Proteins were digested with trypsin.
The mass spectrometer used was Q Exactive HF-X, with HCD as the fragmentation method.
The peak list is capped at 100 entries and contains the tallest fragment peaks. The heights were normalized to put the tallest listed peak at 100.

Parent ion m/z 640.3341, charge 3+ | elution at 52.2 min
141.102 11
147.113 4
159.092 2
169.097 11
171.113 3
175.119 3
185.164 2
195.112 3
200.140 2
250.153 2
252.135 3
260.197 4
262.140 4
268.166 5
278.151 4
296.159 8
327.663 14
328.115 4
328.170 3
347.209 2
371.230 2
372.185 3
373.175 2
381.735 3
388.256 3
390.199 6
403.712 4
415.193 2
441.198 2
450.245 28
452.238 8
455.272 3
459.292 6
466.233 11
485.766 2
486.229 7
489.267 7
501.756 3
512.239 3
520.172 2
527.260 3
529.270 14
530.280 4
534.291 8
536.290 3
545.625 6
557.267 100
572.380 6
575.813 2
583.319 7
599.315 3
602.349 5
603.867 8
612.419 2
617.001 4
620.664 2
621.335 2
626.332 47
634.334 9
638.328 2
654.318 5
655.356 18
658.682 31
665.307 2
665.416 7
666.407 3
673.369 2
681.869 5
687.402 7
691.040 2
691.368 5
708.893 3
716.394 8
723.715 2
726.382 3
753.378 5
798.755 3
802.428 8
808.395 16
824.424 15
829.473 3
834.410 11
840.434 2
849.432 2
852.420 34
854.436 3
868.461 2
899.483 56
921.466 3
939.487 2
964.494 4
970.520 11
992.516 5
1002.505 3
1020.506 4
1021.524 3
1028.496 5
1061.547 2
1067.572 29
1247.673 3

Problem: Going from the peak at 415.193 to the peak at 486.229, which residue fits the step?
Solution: It works out to 71.036, which fits alanine (A) (residue mass 71.037).

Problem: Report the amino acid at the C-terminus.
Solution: That is lysine (K).

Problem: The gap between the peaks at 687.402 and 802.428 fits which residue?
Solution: The observed gap, 115.026, agrees with the residue mass of aspartate (D), 115.027.

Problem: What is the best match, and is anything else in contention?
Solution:
  REEAAPPTPAPDDLAQLK (confidence 0.99)

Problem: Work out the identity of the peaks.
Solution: 557.267 (b5), 899.483 (y8), 852.420 (b8), 1067.572 (y10), 450.245 (y8^2), 824.424 (a8), 529.270 (a5), 327.663 (b6^2), 834.410 (b8-H2O), 169.097 (int. AP), 141.102 (int. AP-CO), 970.520 (y9), 466.233 (b9-H2O^2), 634.334 (parent-H2O^3), 534.291 (y10^2), 296.159 (int. PPT), 802.428 (y7), 687.402 (y6), 486.229 (b4), 572.380 (y5), 459.292 (y4), 992.516 (a10), 681.869 (y13^2), 654.318 (b6), 147.113 (y1), 260.197 (y2), 328.115 (int. PDD), 278.151 (int. PPT-H2O), 1020.506 (b10), 1002.505 (b10-H2O), 388.256 (y3), 501.756 (b10-H2O^2), 1247.673 (y12-H2O), 195.112 (int. PP), 665.307 (b13-H2O^2), 485.766 (y9^2), 441.198 (int. PDDL), 575.813 (y11-H2O^2), 371.230 (y3-NH3), 415.193 (b3)

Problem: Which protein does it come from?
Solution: Protein LYRIC (Mtdh, Q80WJ7), residues 89 to 106.

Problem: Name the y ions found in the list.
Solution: y1, y2, y3, y4, y5, y6, y7, y8, y9, y10 and y13.